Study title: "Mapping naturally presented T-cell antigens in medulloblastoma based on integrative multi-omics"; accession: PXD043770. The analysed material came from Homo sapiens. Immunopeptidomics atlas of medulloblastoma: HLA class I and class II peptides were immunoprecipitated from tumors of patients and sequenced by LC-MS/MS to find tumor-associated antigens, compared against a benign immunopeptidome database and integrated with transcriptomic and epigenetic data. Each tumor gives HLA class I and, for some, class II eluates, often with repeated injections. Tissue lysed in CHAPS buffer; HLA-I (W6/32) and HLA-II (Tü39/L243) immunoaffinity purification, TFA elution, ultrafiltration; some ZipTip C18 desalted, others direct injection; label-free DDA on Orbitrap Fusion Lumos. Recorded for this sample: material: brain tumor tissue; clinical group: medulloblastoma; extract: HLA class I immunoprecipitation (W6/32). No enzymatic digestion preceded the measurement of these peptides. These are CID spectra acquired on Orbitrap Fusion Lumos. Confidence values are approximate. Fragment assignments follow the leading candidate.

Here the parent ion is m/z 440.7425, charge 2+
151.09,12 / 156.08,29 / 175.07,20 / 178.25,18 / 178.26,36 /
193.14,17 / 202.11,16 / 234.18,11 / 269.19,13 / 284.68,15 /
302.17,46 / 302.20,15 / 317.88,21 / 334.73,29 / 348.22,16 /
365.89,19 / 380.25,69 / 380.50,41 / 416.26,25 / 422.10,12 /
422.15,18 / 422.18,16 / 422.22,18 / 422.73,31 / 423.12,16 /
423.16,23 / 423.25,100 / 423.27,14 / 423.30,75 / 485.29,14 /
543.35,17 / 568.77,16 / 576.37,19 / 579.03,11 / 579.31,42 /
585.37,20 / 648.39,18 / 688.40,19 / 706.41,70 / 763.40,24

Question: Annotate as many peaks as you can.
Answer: {"302.17": "y3", "543.35": "y5", "706.41": "y6", "175.07": "b2", "579.31": "b5", "763.40": "b7", "688.40": "y6-H2O"}

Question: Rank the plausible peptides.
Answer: SSYKIPSV
Estimated probability: 99%

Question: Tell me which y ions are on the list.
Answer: y3, y5 and y6.